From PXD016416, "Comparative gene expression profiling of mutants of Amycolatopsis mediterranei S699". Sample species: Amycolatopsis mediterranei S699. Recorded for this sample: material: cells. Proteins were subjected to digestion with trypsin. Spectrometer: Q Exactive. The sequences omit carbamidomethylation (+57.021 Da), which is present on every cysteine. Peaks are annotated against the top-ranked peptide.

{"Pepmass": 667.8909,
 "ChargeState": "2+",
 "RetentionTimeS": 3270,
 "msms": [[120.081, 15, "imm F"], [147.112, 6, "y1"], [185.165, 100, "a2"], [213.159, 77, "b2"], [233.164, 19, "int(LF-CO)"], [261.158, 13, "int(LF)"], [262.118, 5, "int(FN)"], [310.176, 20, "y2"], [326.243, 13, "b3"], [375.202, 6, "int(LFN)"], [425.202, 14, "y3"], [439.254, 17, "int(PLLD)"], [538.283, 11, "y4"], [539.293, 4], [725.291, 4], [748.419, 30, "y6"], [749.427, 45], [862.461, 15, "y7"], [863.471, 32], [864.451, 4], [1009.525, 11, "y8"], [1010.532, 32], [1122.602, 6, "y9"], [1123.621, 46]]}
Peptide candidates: {"LVLFNPLLDYK": "secure, 99%"}
Explained intensity: 69% | Protein: Alpha/beta hydrolase (RAM_10860, A0A9R0NU45) | Protein positions: 132-142